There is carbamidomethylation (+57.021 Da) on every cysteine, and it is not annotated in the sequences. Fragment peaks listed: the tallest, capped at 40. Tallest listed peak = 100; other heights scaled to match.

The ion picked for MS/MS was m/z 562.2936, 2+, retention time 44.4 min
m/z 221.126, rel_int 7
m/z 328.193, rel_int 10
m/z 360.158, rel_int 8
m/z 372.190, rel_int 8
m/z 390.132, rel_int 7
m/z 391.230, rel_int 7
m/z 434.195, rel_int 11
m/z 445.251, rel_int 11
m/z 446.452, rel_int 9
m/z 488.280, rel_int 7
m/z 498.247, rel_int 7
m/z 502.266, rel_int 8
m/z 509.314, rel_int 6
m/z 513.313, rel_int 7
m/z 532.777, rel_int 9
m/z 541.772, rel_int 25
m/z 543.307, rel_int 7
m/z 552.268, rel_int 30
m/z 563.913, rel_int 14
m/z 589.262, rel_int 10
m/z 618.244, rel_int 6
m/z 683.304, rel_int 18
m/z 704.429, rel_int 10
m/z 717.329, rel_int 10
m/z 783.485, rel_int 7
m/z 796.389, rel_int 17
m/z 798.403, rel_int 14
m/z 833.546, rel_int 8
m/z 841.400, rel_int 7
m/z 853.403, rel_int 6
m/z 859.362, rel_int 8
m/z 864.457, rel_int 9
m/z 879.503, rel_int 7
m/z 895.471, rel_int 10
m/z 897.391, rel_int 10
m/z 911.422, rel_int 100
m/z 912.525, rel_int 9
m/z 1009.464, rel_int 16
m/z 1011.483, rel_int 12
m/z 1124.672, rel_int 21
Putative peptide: LVDIMEEFK, 98%
Mass error: +8.5 ppm
Intensity explained: 37%
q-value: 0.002
Protein's organism: Flavobacterium johnsoniae
Observed mass: 1122.573 Da
Order not fixed by the main ion series: L1-V2, E6-K9
Ions assigned:
m/z 221.126, rel_int 7, assignment none
m/z 328.193, rel_int 10, assignment b3
m/z 360.158, rel_int 8, assignment internal DIM
m/z 372.190, rel_int 8, assignment none
m/z 390.132, rel_int 7, assignment internal MEE
m/z 391.230, rel_int 7, assignment none
m/z 434.195, rel_int 11, assignment none
m/z 445.251, rel_int 11, assignment none
m/z 446.452, rel_int 9, assignment none
m/z 488.280, rel_int 7, assignment none
m/z 498.247, rel_int 7, assignment none
m/z 502.266, rel_int 8, assignment none
m/z 509.314, rel_int 6, assignment none
m/z 513.313, rel_int 7, assignment none
m/z 532.777, rel_int 9, assignment none
m/z 541.772, rel_int 25, assignment none
m/z 543.307, rel_int 7, assignment none
m/z 552.268, rel_int 30, assignment y4
m/z 563.913, rel_int 14, assignment none
m/z 589.262, rel_int 10, assignment none
m/z 618.244, rel_int 6, assignment none
m/z 683.304, rel_int 18, assignment y5
m/z 704.429, rel_int 10, assignment none
m/z 717.329, rel_int 10, assignment none
m/z 783.485, rel_int 7, assignment none
m/z 796.389, rel_int 17, assignment y6
m/z 798.403, rel_int 14, assignment none
m/z 833.546, rel_int 8, assignment none
m/z 841.400, rel_int 7, assignment none
m/z 853.403, rel_int 6, assignment none
m/z 859.362, rel_int 8, assignment none
m/z 864.457, rel_int 9, assignment none
m/z 879.503, rel_int 7, assignment none
m/z 895.471, rel_int 10, assignment none
m/z 897.391, rel_int 10, assignment none
m/z 911.422, rel_int 100, assignment y7
m/z 912.525, rel_int 9, assignment none
m/z 1009.464, rel_int 16, assignment none
m/z 1011.483, rel_int 12, assignment none
m/z 1124.672, rel_int 21, assignment none

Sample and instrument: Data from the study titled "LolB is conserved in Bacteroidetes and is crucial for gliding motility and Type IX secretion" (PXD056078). Organism of origin: Flavobacterium johnsoniae. Proteins were cut into peptides with trypsin. The experiment used timsTOF Pro as its mass spectrometer.